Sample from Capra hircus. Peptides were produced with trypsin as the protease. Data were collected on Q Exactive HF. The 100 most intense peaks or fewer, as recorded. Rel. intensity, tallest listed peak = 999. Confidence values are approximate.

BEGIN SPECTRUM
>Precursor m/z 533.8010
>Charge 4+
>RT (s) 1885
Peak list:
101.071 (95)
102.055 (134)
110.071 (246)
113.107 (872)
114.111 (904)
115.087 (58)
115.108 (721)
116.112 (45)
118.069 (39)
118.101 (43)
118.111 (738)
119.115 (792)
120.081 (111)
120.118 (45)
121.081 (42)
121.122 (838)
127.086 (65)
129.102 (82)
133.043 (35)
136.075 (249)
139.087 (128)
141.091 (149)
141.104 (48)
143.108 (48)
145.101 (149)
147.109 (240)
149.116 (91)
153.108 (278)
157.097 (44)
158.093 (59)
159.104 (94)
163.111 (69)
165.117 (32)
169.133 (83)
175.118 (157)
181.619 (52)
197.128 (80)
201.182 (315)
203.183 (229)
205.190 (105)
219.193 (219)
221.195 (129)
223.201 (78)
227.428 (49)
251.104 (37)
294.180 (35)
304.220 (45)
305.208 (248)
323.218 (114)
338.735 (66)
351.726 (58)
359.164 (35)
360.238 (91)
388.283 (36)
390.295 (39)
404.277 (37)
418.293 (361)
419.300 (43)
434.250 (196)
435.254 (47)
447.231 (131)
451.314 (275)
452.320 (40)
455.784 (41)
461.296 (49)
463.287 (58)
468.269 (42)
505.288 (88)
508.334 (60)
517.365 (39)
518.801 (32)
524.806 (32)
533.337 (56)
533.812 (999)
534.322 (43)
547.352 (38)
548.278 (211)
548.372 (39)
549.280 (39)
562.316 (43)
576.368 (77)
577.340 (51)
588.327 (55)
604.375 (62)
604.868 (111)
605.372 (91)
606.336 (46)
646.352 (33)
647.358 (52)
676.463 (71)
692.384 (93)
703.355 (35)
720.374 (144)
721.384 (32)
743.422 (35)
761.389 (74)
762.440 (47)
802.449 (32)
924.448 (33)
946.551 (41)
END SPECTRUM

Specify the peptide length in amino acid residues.
Peptide length = 14 residues.

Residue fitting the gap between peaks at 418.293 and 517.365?
The residue mass of valine (V) is 99.068, which matches the gap of 99.072.

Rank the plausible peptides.
(itraq8)-IVSGK(itraq8)DYNVTANSR
Chance of being right: 0.99

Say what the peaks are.
113.107 (tag reporter); 114.111 (tag reporter); 115.108 (tag reporter); 116.112 (tag reporter); 118.101 (tag reporter); 118.111 (tag reporter); 119.115 (tag reporter); 120.118 (tag reporter); 121.122 (tag reporter); 136.075 (imm. Y); 158.093 (y1-NH3); 175.118 (y1); 359.164 (y3-NH3); 390.295 (a1); 418.293 (b1); 419.300 (b1 M+1); 447.231 (y4); 517.365 (b2); 547.352 (b5++); 548.278 (y5); 549.280 (y5 M+1); 604.868 (b6++); 605.372 (b6++ M+1); 647.358 (y6); 692.384 (int. SGK(itraq8)D); 743.422 (b8++); 761.389 (y7); 924.448 (y8)